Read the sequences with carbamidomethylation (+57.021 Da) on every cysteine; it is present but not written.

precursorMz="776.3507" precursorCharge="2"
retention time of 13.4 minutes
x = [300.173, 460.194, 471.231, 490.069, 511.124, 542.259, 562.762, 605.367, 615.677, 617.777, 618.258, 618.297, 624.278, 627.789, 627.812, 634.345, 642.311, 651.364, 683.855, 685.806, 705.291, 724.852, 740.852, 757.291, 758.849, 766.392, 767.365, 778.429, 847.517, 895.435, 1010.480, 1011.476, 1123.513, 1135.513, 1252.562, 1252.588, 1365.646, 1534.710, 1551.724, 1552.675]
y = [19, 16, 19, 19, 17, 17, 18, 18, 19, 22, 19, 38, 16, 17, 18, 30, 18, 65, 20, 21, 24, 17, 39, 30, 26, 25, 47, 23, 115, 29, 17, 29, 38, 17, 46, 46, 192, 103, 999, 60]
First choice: ADLQNDEDNAYRK
Assignment confidence: 0.99
Modified residues: none
Chemical formula: C63H98N20O26
Precursor error: -6.0 ppm
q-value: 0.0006
Precursor neutral mass: 1550.687 Da
Residues whose order the peaks leave open: N9-K13
Fragment annotation: b5 542.259, y9++ 562.762, y10-H2O++ 617.777, y5-NH3 634.345, y5 651.364, y12++ 740.852, y6 766.392, prec-H2O++ 767.365, y7 895.435, y8 1010.480, y10 1252.562, y11 1365.646, prec 1551.724

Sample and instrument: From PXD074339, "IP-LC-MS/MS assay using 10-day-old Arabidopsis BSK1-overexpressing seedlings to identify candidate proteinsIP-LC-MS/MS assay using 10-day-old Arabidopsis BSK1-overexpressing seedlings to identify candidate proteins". Sample: Arabidopsis thaliana. Sample conditions: material: seedlings; time: 10 days; extract: anti-GFP immunoprecipitation. The peptides result from digestion with trypsin. Spectra from timsTOF Pro, fragmentation method CID.